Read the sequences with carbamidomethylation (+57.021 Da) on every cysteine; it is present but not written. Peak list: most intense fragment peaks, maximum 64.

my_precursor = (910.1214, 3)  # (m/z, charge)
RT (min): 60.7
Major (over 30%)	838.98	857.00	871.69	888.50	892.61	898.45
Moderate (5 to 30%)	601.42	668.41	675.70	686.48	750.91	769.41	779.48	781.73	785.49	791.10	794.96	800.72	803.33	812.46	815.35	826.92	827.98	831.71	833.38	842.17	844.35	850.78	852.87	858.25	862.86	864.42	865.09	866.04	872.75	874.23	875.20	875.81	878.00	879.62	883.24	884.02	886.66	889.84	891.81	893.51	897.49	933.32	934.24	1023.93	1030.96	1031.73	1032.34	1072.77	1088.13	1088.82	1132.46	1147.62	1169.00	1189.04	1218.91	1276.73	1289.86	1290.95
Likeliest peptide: unknown
Measured neutral mass: 2727.342 Da

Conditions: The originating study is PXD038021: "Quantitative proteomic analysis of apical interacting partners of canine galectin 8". Sample organism: Canis lupus familiaris. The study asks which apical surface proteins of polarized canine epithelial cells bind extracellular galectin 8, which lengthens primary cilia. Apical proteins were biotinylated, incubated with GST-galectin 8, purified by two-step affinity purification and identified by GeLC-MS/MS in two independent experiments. Experimental condition: treatment: GST-galectin 8 pull-down; extract: apical biotinylation and two-step affinity purification. Enzymatic digestion was performed using trypsin. Mass spectrometer: LTQ Orbitrap Elite. Fragmentation method: CID. Fragments were measured at unit resolution, so match them within 0.5 m/z.